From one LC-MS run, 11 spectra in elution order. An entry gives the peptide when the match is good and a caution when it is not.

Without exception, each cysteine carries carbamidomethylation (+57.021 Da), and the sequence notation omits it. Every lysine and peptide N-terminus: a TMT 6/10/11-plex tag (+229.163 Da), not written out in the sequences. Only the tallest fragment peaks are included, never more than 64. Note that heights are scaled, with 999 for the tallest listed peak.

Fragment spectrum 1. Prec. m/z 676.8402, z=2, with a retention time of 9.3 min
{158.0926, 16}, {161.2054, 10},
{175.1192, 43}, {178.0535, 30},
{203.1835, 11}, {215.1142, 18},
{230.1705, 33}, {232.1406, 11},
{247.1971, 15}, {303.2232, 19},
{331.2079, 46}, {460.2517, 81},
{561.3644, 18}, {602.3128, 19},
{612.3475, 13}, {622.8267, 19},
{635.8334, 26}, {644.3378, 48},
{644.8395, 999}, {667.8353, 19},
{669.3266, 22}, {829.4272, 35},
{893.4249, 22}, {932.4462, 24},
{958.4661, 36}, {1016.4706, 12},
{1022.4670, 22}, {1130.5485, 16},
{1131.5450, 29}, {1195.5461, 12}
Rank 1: TM[Oxidation]QATDEVGR, probability 90%
Calculated monoisotopic mass: 1351.6605 Da
Matched peaks: 158.0926 y1-NH3+ | 175.1192 y1+ | 215.1142 y2-NH3+ | 230.1705 whole tag | 232.1406 y2+ | 303.2232 a1+ | 331.2079 y3+ | 460.2517 y4+ | 644.8395 p-CH4SO++ | 667.8353 p-H2O++ | 829.4272 b6-CH4SO+ | 893.4249 b6+ | 958.4661 y9-CH4SO+ | 1022.4670 b7+

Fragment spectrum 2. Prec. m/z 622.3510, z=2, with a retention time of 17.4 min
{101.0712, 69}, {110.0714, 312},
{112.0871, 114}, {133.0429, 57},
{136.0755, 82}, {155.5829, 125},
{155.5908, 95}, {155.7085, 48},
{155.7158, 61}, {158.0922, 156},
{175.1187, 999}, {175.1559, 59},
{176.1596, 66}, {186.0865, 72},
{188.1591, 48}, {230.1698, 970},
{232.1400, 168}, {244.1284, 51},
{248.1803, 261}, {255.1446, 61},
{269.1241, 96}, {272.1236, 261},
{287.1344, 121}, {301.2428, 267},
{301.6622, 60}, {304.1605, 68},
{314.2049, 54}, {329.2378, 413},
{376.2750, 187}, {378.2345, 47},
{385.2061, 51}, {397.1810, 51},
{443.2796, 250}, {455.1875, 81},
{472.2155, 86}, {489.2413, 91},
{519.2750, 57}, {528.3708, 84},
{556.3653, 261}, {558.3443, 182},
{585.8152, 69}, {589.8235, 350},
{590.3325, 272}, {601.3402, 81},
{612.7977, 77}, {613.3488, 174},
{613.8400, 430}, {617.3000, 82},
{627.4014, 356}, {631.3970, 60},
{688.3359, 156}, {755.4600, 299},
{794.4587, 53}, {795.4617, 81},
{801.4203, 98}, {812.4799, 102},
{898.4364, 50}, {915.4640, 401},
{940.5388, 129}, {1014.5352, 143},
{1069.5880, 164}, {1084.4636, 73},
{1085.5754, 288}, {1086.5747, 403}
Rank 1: VNLAQGQER, probability 99%
Calculated monoisotopic mass: 1242.6883 Da; Protein: Phenylalanine--tRNA ligase beta subunit (pheT, A0ABX6NKZ4)
Matched peaks: 101.0712 imm(Q) | 112.0871 imm(R-NH3) | 158.0922 y1-NH3+ | 175.1187 y1+ | 186.0865 int(QG) | 230.1698 whole tag | 287.1344 y2-NH3+ | 301.2428 a1+ | 304.1605 y2+ | 329.2378 b1+ | 443.2796 b2+ | 472.2155 y4-NH3+ | 489.2413 y4+ | 528.3708 a3+ | 556.3653 b3+ | 613.3488 p-H2O++ | 613.8400 p-NH3++ | 617.3000 y5+ | 627.4014 b4+ | 688.3359 y6+ | 755.4600 b5+ | 795.4617 b6-NH3+ | 801.4203 y7+ | 812.4799 b6+ | 898.4364 y8-NH3+ | 915.4640 y8+ | 940.5388 b7+ | 1069.5880 b8+

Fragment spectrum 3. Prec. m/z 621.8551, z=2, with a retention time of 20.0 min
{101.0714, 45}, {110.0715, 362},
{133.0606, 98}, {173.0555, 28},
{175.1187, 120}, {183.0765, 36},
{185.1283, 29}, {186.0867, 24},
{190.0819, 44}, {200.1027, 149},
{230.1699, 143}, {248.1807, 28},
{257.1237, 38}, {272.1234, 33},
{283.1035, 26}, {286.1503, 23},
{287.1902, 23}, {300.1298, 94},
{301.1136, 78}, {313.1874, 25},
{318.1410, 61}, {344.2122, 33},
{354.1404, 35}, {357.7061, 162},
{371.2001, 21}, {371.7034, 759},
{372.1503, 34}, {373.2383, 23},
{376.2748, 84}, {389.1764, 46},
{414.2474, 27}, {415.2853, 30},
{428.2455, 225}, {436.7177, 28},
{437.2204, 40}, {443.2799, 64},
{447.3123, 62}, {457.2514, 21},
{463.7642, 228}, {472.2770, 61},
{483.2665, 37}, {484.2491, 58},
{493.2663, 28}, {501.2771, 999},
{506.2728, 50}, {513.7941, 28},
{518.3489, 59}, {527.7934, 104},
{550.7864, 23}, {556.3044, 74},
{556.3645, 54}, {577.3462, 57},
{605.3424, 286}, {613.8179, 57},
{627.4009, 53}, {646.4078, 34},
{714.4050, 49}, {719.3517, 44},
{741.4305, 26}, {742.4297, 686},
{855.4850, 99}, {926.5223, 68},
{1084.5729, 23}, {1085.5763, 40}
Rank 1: GGVLADPTQR, probability 99%
Calculated monoisotopic mass: 1241.6931 Da
Matched peaks: 101.0714 imm(Q) | 175.1187 y1+ | 230.1699 whole tag | 286.1503 y2-NH3+ | 287.1902 b1+ | 344.2122 b2+ | 415.2853 a3+ | 443.2799 b3+ | 483.2665 y4-H2O+ | 484.2491 y4-NH3+ | 501.2771 y4+ | 556.3645 b4+ | 627.4009 b5+ | 742.4297 b6+

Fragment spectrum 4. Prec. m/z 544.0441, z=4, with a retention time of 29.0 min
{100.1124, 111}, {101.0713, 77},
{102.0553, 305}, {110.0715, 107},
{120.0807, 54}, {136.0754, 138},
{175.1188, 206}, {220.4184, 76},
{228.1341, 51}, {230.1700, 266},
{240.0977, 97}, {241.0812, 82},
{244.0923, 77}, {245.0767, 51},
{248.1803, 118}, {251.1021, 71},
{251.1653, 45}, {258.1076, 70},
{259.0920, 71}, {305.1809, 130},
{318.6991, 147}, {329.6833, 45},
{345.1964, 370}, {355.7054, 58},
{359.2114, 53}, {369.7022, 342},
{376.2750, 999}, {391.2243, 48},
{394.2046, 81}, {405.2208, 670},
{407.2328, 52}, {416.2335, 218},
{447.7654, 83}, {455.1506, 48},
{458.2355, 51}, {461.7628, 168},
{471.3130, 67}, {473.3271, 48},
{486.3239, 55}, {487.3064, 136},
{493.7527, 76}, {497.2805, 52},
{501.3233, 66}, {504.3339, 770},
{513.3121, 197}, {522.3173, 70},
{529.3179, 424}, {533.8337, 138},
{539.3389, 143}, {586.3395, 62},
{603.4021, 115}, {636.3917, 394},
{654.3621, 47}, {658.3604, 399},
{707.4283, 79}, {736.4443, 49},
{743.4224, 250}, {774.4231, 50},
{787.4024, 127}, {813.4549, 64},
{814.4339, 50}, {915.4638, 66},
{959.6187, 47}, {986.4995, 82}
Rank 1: DAIEEQALNENNVQK, probability 99%
Calculated monoisotopic mass: 2172.1428 Da; Protein: Leucine--tRNA ligase (leuS, A0ABX6NDF9)
Matched peaks: 101.0713 imm(Q) | 102.0553 imm(E) | 230.1700 whole tag | 345.1964 b1+ | 376.2750 y1+ | 416.2335 b2+ | 486.3239 y2-H2O+ | 487.3064 y2-NH3+ | 501.3233 a3+ | 504.3339 y2+ | 529.3179 b3+ | 603.4021 y3+ | 658.3604 b4+ | 787.4024 b5+ | 915.4638 b6+ | 986.4995 b7+

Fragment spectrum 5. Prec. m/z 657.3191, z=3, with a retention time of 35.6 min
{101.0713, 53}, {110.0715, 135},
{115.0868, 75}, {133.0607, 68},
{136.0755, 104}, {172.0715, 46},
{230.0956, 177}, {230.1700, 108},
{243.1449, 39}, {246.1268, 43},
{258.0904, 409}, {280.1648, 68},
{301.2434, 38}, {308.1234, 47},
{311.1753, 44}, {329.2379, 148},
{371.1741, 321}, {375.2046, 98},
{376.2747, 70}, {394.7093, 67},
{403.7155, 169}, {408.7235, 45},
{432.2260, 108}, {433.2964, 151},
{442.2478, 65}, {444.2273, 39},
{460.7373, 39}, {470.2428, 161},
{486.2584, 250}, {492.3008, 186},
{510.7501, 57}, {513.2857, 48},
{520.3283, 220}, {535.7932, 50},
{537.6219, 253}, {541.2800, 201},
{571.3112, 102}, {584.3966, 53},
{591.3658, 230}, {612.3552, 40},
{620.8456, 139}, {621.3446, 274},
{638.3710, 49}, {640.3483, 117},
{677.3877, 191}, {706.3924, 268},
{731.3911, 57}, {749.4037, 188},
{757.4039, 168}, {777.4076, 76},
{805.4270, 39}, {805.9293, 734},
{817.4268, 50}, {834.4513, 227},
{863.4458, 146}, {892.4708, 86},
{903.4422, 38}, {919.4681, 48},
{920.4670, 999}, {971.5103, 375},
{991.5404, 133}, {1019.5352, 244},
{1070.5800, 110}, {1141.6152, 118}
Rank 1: LVAAVDTM[Oxidation]DESSAMER, probability 30%; LVAAVDTMDESSAM[Oxidation]ER, probability 25%
Matched peaks, taking the likeliest candidate: 230.1700 whole tag | 584.3966 b4+
Probably mixed in: VYEQGGGVPCLVAVHQDASGK, 4+, precursor 658.10. Ions: 376.2747 y1+ | 433.2964 y2+ | 492.3008 b2+ | 520.3283 y3+ | 591.3658 y4+ | 621.3446 b3+ | 706.3924 y5+ | 749.4037 b4+ | 834.4513 y6+ | 863.4458 b6+ | 920.4670 b7+ | 971.5103 y7+ | 1019.5352 b8+ | 1070.5800 y8+ | 1141.6152 y9+

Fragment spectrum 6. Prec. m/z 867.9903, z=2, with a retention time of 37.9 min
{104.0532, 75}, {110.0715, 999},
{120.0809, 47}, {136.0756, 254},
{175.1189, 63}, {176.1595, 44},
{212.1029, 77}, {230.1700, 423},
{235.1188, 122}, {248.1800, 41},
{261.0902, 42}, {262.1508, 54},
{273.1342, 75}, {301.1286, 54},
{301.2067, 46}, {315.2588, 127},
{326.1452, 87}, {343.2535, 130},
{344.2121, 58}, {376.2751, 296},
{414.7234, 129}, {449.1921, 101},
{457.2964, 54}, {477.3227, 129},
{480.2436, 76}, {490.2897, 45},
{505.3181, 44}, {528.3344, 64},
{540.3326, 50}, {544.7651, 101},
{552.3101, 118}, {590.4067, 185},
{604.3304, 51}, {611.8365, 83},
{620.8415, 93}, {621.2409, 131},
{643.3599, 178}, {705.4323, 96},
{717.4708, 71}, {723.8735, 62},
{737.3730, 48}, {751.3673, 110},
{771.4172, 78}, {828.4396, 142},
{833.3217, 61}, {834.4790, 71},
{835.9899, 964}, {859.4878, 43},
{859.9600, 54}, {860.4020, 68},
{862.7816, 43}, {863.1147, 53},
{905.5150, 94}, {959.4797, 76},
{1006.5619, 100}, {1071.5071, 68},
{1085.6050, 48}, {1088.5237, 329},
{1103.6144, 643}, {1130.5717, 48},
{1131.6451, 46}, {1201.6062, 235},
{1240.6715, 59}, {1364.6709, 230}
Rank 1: IM[Oxidation]NPTTDVLEK, probability 90%
Calculated monoisotopic mass: 1733.9639 Da
Matched peaks: 104.0532 imm(M) | 230.1700 whole tag | 315.2588 a1+ | 343.2535 b1+ | 376.2751 y1+ | 490.2897 b2+ | 505.3181 y2+ | 540.3326 b3-CH4SO+ | 604.3304 b3+ | 717.4708 y4+ | 835.9899 p-CH4SO++ | 1131.6451 y8+
Probably mixed in: NLADQGMEIYHPTAEDLTK, 3+, precursor 868.79. Ions: 457.2964 b2+ | 477.3227 y2+ | 528.3344 b3+ | 590.4067 y3+ | 643.3599 b4+ | 705.4323 y4+ | 771.4172 b5+ | 828.4396 b6+ | 834.4790 y5+ | 905.5150 y6+ | 959.4797 b7+ | 1006.5619 y7+ | 1088.5237 b8+ | 1103.6144 y8+ | 1201.6062 b9+ | 1240.6715 y9+ | 1364.6709 b10+

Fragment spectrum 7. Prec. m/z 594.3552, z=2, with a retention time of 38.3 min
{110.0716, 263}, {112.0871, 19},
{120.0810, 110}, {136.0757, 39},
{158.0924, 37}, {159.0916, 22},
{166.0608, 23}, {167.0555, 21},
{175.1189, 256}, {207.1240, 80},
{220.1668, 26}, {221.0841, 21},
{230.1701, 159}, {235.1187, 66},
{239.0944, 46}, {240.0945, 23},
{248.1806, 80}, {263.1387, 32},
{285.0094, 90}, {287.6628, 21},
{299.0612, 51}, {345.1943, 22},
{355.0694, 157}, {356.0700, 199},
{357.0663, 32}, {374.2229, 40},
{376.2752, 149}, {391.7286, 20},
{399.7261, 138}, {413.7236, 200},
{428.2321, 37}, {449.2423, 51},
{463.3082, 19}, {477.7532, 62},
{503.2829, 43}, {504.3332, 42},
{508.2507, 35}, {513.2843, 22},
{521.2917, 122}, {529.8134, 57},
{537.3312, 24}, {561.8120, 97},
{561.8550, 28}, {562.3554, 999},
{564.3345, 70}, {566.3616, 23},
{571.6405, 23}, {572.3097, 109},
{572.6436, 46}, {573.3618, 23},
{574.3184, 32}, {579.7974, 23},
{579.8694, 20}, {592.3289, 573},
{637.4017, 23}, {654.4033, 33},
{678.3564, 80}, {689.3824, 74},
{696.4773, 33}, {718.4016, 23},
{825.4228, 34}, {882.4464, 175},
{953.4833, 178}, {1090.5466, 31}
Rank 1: M[Oxidation]DLLPVVR, probability 90%
Calculated monoisotopic mass: 1186.6947 Da
Matched peaks: 112.0871 imm(R-NH3) | 158.0924 y1-NH3+ | 175.1189 y1+ | 230.1701 whole tag | 428.2321 b2-CH4SO+ | 562.3554 p-CH4SO++ | 566.3616 y5-NH3+ | 654.4033 b4-CH4SO+ | 696.4773 y6+ | 718.4016 b4+

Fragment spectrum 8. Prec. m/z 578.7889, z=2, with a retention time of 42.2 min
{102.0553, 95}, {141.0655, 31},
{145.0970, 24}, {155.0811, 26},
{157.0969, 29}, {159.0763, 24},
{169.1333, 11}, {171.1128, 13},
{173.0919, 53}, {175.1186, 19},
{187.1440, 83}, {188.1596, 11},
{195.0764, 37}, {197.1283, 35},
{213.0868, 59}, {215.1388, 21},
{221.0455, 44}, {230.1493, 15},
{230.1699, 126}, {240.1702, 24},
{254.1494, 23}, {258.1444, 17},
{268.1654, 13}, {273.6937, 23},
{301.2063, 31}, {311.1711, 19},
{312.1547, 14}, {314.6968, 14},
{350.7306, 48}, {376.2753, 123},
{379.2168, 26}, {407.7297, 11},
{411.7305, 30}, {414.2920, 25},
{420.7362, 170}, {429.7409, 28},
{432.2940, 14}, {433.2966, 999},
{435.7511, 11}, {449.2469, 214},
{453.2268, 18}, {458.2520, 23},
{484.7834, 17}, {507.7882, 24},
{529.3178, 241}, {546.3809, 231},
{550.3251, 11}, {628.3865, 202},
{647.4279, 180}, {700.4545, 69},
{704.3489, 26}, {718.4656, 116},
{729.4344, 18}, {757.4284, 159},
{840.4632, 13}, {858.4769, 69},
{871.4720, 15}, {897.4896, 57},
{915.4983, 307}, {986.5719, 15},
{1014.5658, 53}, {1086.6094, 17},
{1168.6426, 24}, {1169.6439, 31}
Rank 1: IDMDFMR, probability 75%
Matched peaks: 175.1186 y1+ | 230.1699 whole tag | 453.2268 y3+ | 704.3489 b4+
Probably mixed in: ALDVETGVATLGK, 3+, precursor 578.01. Ions: 376.2753 y1+ | 414.2920 b2+ | 433.2966 y2+ | 529.3178 b3+ | 546.3809 y3+ | 628.3865 b4+ | 647.4279 y4+ | 718.4656 y5+ | 757.4284 b5+ | 858.4769 b6+ | 915.4983 b7+ | 1014.5658 b8+

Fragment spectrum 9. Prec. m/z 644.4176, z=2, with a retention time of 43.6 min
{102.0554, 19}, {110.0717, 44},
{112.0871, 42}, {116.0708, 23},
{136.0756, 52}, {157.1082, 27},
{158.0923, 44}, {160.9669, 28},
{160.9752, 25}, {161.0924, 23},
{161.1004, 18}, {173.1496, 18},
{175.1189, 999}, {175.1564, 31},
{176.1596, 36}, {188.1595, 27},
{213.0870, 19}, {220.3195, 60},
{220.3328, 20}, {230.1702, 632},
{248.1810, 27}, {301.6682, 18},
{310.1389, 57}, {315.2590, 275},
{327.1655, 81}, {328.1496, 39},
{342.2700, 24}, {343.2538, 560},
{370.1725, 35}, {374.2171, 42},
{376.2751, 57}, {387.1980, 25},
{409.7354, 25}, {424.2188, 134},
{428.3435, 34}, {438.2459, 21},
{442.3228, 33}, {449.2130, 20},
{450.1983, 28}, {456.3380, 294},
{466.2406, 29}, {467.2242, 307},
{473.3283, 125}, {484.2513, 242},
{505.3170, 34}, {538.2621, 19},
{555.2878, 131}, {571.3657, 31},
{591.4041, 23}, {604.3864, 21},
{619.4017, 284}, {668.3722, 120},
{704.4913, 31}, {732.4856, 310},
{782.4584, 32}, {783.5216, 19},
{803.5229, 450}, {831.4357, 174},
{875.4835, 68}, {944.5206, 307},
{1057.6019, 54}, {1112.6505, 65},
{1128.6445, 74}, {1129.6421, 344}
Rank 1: LVELVEK, probability 90%
Calculated monoisotopic mass: 1286.8215 Da; Protein: Endonuclease (DQK91_07380, A0A6P1ZM34)
Matched peaks: 102.0554 imm(E) | 230.1702 whole tag | 315.2590 a1+ | 343.2538 b1+ | 376.2751 y1+ | 442.3228 b2+ | 505.3170 y2+ | 571.3657 b3+ | 604.3864 y3+ | 783.5216 b5+
Probably mixed in: ILYLAPPDR, 2+, precursor 643.89. Ions: 175.1189 y1+ | 387.1980 y3+ | 456.3380 b2+ | 484.2513 y4+ | 555.2878 y5+ | 619.4017 b3+ | 668.3722 y6+ | 732.4856 b4+ | 803.5229 b5+ | 831.4357 y7+ | 944.5206 y8+ | 1112.6505 b8+

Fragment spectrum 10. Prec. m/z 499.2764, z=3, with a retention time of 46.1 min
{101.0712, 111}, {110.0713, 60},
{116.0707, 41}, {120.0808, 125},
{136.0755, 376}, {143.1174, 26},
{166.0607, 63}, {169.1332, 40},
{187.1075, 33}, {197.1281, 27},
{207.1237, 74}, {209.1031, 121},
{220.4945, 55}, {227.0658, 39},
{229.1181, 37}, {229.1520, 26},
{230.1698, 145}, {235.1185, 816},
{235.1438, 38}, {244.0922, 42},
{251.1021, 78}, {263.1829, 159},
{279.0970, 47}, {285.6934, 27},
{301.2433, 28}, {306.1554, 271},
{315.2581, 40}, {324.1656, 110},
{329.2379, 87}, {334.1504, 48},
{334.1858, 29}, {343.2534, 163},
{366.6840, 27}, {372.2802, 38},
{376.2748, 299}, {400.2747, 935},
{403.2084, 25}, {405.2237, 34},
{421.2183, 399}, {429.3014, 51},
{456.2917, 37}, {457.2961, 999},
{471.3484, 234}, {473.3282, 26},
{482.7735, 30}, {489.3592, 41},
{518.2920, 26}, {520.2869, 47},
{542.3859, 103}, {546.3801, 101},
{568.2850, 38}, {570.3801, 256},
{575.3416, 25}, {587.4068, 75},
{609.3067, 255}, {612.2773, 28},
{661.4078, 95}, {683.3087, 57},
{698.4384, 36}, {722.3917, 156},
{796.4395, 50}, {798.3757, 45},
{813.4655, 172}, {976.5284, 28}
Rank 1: LNLQDYVPHAP, probability 99%
Calculated monoisotopic mass: 1494.8034 Da
Matched peaks: 101.0712 imm(Q) | 110.0713 imm(H) | 116.0707 y1+ | 136.0755 imm(Y) | 187.1075 y2+ | 230.1698 whole tag | 306.1554 y3-H2O+ | 315.2581 a1+ | 324.1656 y3+ | 334.1858 int(VPH) | 343.2534 b1+ | 403.2084 y4-H2O+ | 405.2237 int(VPHA) | 421.2183 y4+ | 429.3014 a2+ | 457.2961 b2+ | 520.2869 y5+ | 542.3859 a3+ | 568.2850 y10-H2O++ | 570.3801 b3+ | 698.4384 b4+ | 796.4395 b5-NH3+ | 798.3757 y7+ | 813.4655 b5+ | 976.5284 b6+

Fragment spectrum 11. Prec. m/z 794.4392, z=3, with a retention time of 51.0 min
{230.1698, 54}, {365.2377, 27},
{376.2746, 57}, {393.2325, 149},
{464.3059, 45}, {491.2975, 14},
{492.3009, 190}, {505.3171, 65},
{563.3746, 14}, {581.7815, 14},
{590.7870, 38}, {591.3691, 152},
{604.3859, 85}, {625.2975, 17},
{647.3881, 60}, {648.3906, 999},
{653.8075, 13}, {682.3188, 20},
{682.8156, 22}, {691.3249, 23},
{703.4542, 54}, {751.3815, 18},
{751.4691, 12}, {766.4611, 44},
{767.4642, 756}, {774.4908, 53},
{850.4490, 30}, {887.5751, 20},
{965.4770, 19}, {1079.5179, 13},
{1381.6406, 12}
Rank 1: DVGSYVDNTSGGLLAVVEK, probability 90%
Calculated monoisotopic mass: 2380.2892 Da
Matched peaks: 230.1698 whole tag | 376.2746 y1+ | 505.3171 y2+ | 604.3859 y3+ | 703.4542 y4+ | 751.3815 b5+ | 774.4908 y5+ | 850.4490 b6+ | 887.5751 y6+ | 965.4770 b7+ | 1079.5179 b8+ | 1381.6406 b12+

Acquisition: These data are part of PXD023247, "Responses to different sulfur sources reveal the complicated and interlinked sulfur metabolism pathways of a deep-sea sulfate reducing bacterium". Organism of origin: Oceanidesulfovibrio marinus. The sample: run type: fraction series; strain: CS1; material: cells. The peptides result from digestion with trypsin. Measured on Q Exactive Plus (HCD).